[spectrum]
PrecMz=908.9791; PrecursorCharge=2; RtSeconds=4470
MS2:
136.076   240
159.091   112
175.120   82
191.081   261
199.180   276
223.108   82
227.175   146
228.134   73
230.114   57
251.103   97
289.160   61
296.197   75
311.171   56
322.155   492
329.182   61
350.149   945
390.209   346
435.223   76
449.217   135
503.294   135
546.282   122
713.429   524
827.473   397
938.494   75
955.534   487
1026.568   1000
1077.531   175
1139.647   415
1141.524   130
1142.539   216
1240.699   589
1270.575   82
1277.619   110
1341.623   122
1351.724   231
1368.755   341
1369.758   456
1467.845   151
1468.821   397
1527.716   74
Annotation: 136.08 [imm. Y], 159.09 [imm. W], 175.12 [y1], 199.18 [int. LL-CO], 227.18 [int. LL], 228.13 [int. VQ], 230.11 [int. QT], 289.16 [y2], 311.17 [int. VQT-H2O], 322.16 [a2], 329.18 [int. VQT], 350.15 [b2], 390.21 [y3], 449.22 [b3], 503.29 [y4], 713.43 [y6], 827.47 [y7], 955.53 [y8], 1026.57 [y9], 1139.65 [y10], 1240.70 [y11], 1351.72 [y12-NH3], 1368.76 [y12], 1369.76 [y12 M+1]
Rank 1: YWVQTLAQNPLLTNR (90%)
Mods: none
Molecular formula: C83H129N23O23
Precursor mass error: -10.7 ppm
Intensity explained: 77%
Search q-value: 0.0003
Protein match: COP9 signalosome complex subunit 5 (SMACR_01901, A0A8S8ZX12)
Protein positions: 237-251
Observed mass: 1815.944 Da

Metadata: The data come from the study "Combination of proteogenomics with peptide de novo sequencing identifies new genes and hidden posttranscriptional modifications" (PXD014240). Derived from Sordaria macrospora. Sample conditions: strain: R19027 (wild type); genotype: wild type; genome: PRJNA391581; material: mycelium; time: 7 days; medium: BMM liquid medium; method: trypsin digestion, pH 8. The proteins underwent trypsin digestion.